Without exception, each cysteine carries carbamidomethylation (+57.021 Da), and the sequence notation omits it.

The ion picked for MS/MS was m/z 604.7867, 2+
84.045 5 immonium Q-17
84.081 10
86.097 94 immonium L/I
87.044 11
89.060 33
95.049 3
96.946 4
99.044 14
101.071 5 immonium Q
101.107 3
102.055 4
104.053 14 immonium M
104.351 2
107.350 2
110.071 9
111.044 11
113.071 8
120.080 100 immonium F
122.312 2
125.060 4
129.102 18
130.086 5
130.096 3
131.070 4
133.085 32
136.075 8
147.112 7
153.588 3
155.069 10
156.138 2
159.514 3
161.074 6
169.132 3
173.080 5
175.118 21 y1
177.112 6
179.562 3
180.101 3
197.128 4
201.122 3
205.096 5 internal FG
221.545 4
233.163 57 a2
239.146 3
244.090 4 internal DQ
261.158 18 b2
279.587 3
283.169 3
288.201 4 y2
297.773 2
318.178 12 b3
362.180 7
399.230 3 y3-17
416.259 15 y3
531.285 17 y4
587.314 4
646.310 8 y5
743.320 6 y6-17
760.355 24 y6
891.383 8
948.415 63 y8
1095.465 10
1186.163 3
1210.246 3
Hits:
  LFGMNDDQIR	0.99
Mods: none; Theoretical neutral mass: 1207.5656 Da; Mass error: -5.5 ppm; Backbone bonds with an ion: 8 of 9; From protein: Putative Heavy metal efflux system, membrane fusion protein (NITMOv2_2615, A0A0K2GDK0); Organism: Nitrospira moscoviensis

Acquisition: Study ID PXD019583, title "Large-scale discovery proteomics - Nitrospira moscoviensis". Sample from Nitrospira moscoviensis. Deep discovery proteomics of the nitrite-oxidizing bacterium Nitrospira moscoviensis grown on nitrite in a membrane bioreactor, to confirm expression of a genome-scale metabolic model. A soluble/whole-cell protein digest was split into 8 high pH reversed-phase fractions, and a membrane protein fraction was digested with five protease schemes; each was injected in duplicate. Sample conditions: run type: fraction series; strain: M-1; genome: NZ_CP011801.1; material: cells; medium: NOB mineral salts medium with nitrite; setting: membrane bioreactor, steady state; extract: soluble protein fraction, high pH reversed-phase fractionated; fraction: high pH fraction 4. The proteins were cleaved with trypsin. Run on Q Exactive.